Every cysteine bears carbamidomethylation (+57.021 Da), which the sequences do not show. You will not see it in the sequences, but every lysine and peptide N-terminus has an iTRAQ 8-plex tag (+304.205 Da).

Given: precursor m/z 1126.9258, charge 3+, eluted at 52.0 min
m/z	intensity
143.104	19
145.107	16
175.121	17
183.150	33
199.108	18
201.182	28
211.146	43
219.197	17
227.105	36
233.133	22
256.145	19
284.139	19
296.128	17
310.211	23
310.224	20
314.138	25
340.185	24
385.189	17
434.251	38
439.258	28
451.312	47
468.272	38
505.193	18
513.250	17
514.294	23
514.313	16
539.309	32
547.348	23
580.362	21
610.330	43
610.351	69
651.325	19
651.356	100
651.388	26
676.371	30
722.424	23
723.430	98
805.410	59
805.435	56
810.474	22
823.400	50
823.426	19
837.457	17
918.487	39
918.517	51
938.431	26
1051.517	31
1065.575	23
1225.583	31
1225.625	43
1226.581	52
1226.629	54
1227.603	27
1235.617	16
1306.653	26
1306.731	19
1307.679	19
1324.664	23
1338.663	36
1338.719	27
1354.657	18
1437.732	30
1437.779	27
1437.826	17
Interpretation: YAAISQDN(deam)GLVPIVEPEILLDGDHPIER
Confidence in the match: 0.90
PTMs: deamidation on N8 | Calculated mass: 3377.7662 Da | Mass error: -3.1 ppm | Matched intensity: 37% | Bonds covered: 14 of 27 | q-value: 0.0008 | Residues the ladder does not order: Q6-G9, P12-L19, G22-D23, P25-E27
What each peak is: y5 at 651.356, b4 at 723.430, b3 at 610.351, y7-H2O at 805.410, y7 at 823.400, b1 at 468.272, b10 at 1338.663, b2 at 539.309, b9 at 1225.583, y9 at 1051.517, b11 at 1437.732, int PIVE at 439.258, y8 at 938.431, int PEI at 340.185, y4 at 514.294, int LVP at 310.211, b5 at 810.474, y1 at 175.121

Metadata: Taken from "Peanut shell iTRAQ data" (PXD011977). The biological source of the sample is Arachis hypogaea. Experimental condition: run type: fraction series; material: shell; extract: high-pH reversed-phase peptide fraction; itraq channels: mixed treatment conditions. Proteins were proteolysed with trypsin. Source instrument: TripleTOF 5600.